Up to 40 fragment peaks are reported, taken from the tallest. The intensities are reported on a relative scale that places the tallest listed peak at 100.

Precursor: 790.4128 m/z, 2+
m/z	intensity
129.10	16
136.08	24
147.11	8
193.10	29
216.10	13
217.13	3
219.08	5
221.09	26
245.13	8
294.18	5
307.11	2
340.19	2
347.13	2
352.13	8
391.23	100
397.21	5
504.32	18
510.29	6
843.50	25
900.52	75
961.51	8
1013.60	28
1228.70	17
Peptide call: GYMSQLGPIEIPFK (almost certain)
Modified residues: none; Elemental formula: C74H114N16O20S; Monoisotopic mass: 1578.8116 Da; Precursor mass error: -0.4 ppm; Bonds covered: 9 of 13; Source protein: Chorismate synthase (aroC, Q88LU7); Residues the ladder does not order: G1-Y2, S4-Q5, P8-E10
Fragment assignments:
y3: 391.23
y8: 900.52
a2: 193.10
y9: 1013.60
b2: 221.09
y7: 843.50
imm. Y: 136.08
y4: 504.32
y11: 1228.70
y1-H2O: 129.10
internal SQ: 216.10
y1: 147.11
internal PF: 245.13
b3: 352.13
internal GPIE: 397.21
y2: 294.18
internal MS: 219.08
internal PF-CO: 217.13
internal PIE: 340.19

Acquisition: The origin of the sample is Pseudomonas putida KT2440. Conditions of this sample: strain: PaW85 (KT2440 isogenic); material: whole cells; genotype: rluA deletion; medium: M9 glucose + casamino acids; time: mid-log phase. Proteins were digested with trypsin. The instrument was LTQ Orbitrap XL.